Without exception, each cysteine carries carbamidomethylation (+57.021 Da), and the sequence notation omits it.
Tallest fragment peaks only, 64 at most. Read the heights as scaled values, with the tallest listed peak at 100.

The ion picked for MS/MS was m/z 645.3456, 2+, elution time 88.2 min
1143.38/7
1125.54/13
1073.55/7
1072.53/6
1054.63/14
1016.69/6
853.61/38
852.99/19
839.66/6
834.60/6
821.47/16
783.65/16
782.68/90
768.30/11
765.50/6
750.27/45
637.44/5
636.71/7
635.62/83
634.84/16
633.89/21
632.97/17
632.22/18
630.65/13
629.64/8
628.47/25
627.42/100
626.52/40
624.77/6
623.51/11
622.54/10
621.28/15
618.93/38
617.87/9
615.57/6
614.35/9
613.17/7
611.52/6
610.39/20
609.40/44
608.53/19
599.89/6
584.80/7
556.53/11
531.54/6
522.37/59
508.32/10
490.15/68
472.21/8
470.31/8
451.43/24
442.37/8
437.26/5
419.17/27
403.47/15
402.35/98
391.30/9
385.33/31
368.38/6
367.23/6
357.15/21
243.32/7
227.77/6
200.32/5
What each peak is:
m/z 782.68: y7
m/z 635.62: y6
m/z 490.15: b5-H2O
m/z 522.37: y5
m/z 853.61: y8
m/z 419.17: b4-H2O
m/z 451.43: y4
m/z 821.47: b8-H2O
m/z 783.65: y7 isotope
m/z 768.30: b7
m/z 508.32: b5
m/z 636.71: y6 isotope
m/z 1073.55: y10
m/z 1016.69: y9
m/z 839.66: b8
m/z 765.50: y7-NH3
m/z 437.26: b4
m/z 637.44: b6-H2O
What it could be:
  ESGYAFIANLAK[Label:13C(6)] - near certain, 99%
Modifications: a heavy SILAC label on K12
Matched intensity: 37%
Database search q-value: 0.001
Organism: Saccharomyces cerevisiae
Observed mass: 1288.677 Da
Order taken from the database: E1-S2, N9-K12

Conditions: This sample is of Saccharomyces cerevisiae origin. Sample conditions: run type: fraction series; material: mother cells; time: one synchronized cell cycle from virgin G1 cells; fraction: 12. The peptides result from digestion with trypsin. Instrument used: LTQ Orbitrap. Fragment masses are of low resolution, good to about 0.5 m/z.